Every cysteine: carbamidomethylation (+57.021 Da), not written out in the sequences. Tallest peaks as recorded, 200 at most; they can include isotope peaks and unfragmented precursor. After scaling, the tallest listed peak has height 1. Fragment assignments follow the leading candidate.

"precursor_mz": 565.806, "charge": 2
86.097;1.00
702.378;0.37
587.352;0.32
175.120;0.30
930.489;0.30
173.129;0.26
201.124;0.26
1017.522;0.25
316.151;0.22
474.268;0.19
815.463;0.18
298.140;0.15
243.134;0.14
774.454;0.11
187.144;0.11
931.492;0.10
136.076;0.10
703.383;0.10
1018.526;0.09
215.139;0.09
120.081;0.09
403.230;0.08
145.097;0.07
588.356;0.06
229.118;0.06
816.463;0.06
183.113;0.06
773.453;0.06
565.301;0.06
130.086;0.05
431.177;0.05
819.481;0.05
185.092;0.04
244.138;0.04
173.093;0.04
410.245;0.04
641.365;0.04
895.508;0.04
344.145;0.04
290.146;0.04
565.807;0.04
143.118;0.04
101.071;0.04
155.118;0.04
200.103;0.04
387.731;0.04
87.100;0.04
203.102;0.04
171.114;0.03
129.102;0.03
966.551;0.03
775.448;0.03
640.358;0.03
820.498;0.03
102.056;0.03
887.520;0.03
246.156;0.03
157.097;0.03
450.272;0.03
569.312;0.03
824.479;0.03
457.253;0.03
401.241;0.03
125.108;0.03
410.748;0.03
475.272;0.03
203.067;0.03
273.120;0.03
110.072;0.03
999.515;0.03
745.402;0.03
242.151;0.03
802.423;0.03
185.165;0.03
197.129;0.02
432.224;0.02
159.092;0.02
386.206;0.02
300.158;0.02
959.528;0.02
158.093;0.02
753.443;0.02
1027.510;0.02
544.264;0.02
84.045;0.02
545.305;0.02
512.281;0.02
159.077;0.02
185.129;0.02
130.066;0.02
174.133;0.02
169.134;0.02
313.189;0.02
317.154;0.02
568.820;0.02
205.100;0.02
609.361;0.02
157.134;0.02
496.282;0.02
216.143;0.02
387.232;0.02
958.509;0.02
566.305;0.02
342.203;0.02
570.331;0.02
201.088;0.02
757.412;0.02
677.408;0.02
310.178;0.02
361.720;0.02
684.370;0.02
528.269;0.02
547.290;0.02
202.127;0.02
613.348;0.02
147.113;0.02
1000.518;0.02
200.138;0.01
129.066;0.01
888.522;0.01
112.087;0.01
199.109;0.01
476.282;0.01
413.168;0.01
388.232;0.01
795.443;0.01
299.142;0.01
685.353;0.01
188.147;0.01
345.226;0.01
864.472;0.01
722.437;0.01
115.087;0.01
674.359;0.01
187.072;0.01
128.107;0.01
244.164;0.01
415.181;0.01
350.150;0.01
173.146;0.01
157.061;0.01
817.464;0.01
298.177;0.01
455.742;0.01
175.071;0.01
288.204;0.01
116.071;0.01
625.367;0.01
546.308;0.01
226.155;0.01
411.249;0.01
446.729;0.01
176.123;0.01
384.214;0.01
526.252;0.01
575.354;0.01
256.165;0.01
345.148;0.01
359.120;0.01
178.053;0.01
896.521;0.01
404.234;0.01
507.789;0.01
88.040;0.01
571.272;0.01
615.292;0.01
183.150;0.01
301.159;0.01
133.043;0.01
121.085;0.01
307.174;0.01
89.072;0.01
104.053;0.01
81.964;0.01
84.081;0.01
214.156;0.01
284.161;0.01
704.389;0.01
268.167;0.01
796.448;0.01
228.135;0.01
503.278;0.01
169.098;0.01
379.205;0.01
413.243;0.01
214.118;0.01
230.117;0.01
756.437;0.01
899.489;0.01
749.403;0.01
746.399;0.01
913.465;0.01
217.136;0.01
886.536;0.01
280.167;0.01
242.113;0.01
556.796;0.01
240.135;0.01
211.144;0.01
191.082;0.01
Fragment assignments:
* 175.120 = y1
* 290.146 = y2
* 403.230 = y3
* 474.268 = y4
* 587.352 = y5
* 702.378 = y6
* 815.463 = y7
* 930.489 = y8
* 1017.522 = y9
* 201.124 = b2
* 316.151 = b3
* 544.264 = b5
* 158.093 = y1-NH3
* 273.120 = y2-NH3
* 386.206 = y3-NH3
* 570.331 = y5-NH3
* 684.370 = y6-H2O
* 685.353 = y6-NH3
* 913.465 = y8-NH3
* 999.515 = y9-H2O
* 183.113 = b2-H2O
* 298.140 = b3-H2O
* 526.252 = b5-H2O
* 173.129 = a2
* 556.796 = prec-H2O^2+
* 565.807 = prec^2+
* 157.134 = int. LA-CO
* 175.071 = int. SD-CO
* 185.129 = int. LA
* 203.067 = int. SD
* 229.118 = int. DL
* 300.158 = int. DLA
* 342.203 = int. LDL
* 344.145 = int. DLD
* 431.177 = int. SDLD
* 86.097 = imm(L/I)
* 88.040 = imm(D)
* 112.087 = imm(R-NH3)
* 87.100 = imm(L/I) 13C
* 174.133 = a2 13C
* 176.123 = y1 13C
* 202.127 = b2 13C
* 299.142 = b3-H2O 13C
* 301.159 = int. DLA 13C
* 317.154 = b3 13C
* 345.148 = int. DLD 13C
* 404.234 = y3 13C
* 475.272 = y4 13C
* 566.305 = prec^2+ 13C
* 588.356 = y5 13C
* 703.383 = y6 13C
* 704.389 = y6 13C2
* 816.463 = y7 13C
* 817.464 = y7 13C2
* 931.492 = y8 13C
* 1000.518 = y9-H2O 13C
* 1018.526 = y9 13C
Top candidate: LSDLDLALDR, probability 0.99
Share of listed intensity explained: 62%
Bonds covered: 9 of 9
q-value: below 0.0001
From protein: Glycine dehydrogenase (decarboxylating) (gcvP, Q0RBX3)
Residues: 567-576
Probable co-eluting peptide: TTTTVNLAAALASHGIR/3 at m/z 566.32, with b2 203.102, y2 288.204, y3 345.226, y5 569.312, y8 824.479, y9 895.508, y10 966.551

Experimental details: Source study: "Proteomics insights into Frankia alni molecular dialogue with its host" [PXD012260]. Sampled organism(s): Frankia alni ACN14a. Sample details: strain: ACN14a. Enzymatic digestion was performed using trypsin. The spectra were recorded on Q Exactive.